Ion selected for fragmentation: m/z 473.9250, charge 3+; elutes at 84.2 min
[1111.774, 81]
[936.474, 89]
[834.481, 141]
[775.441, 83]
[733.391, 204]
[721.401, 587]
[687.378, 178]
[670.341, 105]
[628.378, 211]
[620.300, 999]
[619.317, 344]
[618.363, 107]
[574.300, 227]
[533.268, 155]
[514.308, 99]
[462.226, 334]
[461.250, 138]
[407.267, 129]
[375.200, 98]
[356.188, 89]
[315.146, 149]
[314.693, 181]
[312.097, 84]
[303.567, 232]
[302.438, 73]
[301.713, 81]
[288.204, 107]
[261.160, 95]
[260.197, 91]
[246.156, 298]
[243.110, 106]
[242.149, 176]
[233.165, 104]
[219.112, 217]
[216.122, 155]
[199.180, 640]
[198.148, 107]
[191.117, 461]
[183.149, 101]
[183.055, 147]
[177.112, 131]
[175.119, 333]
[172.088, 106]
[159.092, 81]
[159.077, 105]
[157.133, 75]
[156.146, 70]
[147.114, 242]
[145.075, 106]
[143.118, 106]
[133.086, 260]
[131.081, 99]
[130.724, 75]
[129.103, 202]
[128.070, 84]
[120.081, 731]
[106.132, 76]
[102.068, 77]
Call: AFLQNLLSASQ(deam)AR (99%)
PTMs: deamidation on Q11
Molecular formula: C62H102N18O20
Theoretical neutral mass: 1418.7518 Da
Mass error: +1.0 ppm
Intensity explained: 39%
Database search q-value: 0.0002
From protein: Fumarylacetoacetase (FAH, A5PKH3)
Species: Bos taurus
Order taken from the database: A1-F2, L3-N5
Assignments:
620.300	y6
120.081	immonium F
191.117	a2
462.226	y4
175.119	y1
246.156	y2
574.300	b5
219.112	b2
733.391	y7
687.378	b6
533.268	y5
375.200	y3

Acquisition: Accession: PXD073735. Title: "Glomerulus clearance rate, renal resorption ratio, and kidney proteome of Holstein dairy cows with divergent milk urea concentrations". The sample was obtained from Bos taurus. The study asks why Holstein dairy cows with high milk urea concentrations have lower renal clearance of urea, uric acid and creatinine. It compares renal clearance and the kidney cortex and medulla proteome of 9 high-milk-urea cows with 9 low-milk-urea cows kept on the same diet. Recorded for this sample: strain: German Holstein; material: kidney cortex and medulla; medium: total mixed ration, 15% crude protein. The protease used was trypsin. Instrument | Q Exactive HF.